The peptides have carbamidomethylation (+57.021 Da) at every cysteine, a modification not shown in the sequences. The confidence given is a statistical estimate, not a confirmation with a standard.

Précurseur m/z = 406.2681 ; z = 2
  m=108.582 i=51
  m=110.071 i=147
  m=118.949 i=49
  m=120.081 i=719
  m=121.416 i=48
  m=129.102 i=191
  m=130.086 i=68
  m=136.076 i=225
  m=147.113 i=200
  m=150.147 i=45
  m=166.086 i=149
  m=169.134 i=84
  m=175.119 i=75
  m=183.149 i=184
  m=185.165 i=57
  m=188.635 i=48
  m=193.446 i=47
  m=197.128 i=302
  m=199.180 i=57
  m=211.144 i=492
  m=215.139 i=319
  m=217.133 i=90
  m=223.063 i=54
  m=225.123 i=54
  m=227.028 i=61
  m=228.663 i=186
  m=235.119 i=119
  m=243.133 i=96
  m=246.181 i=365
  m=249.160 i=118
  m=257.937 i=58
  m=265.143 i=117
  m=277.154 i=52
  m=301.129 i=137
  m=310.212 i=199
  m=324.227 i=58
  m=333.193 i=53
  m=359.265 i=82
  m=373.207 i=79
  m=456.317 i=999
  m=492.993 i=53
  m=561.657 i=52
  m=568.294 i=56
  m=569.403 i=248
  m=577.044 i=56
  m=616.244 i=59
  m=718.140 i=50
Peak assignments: 129.102 is y1-18; 130.086 is y1-17; 147.113 is y1; 215.139 is a2; 225.123 is b2-18; 228.663 is y4(2+); 243.133 is b2; 246.181 is y2; 310.212 is internal-PLV; 324.227 is internal-ILP; 359.265 is y3; 456.317 is y4; 569.403 is y5
Ranking:
* EILPLVK - 99%
Elemental formula: C39H70N8O10 | Error: +0.2 ppm

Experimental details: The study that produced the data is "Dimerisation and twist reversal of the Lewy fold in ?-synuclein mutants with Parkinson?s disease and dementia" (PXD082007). Species sampled: Homo sapiens. Conditions of this sample: material: brain; extract: sarkosyl-insoluble fraction; clinical group: Parkinson's disease; method: label-free LC-MS/MS, Q Exactive Plus. The proteins underwent trypsin digestion. Fragmentation was carried out by HCD.